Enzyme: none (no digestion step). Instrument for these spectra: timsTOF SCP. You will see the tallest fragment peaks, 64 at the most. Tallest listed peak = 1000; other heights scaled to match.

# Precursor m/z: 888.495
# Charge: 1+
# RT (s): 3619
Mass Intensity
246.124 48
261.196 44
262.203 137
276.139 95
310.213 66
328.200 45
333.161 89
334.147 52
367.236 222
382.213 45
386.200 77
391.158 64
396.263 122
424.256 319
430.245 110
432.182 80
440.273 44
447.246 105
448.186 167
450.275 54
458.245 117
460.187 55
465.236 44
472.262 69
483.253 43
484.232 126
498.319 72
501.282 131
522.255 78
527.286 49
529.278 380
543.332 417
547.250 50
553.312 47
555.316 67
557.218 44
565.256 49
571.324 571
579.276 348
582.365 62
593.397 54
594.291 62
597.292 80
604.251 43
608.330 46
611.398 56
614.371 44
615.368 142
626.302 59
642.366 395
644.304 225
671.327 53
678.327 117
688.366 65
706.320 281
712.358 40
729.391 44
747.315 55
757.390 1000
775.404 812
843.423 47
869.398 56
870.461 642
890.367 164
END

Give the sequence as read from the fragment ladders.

Precursor (1+) at m/z 888.495: neutral mass 887.488 Da.

y ions in order from the C-terminus, measured from water plus a proton (19.018):
y? 465.236: +446.218 = unidentified residues
y? 522.255: +57.019 = G
y? 579.276: +57.021 = G
y? 775.404: +196.128 = possibly P + V
What remains between the final y ion and the whole peptide (MH+)? 113.09 = L/I

b ions: N-terminus first, starting mass one proton (1.007):
b? 310.213: +309.206 = unidentified residues
b? 367.236: +57.023 = G
b? 424.256: +57.020 = G
b? 571.324: +147.068 = F
b? 642.366: +71.042 = A
b? 757.390: +115.024 = D
Gap between the last b ion and the whole peptide (MH+, less water): 113.09 = L/I

These steps get as far as L<196.128>GGFADL, leaving the gaps open. L = Leu or Ile.

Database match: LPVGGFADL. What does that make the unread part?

The gap of 196.128 is PV, calculated 196.121.
Its calculated mass is 887.475 Da, and the precursor gives 887.488.

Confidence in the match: high, 99%
Matched peaks:
757.39: b8
775.40: y8
870.46: precursor-H2O
571.32: b6
543.33: a6
642.37: b7
529.28: internal PVGGFA
579.28: y6
424.26: b5
367.24: b4
396.26: a5
458.25: internal PVGGF
276.14: internal GFA
333.16: internal GGFA
522.26: y5
310.21: b3
391.16: internal GFAD
553.31: b6-H2O
465.24: y4
729.39: a8
614.37: a7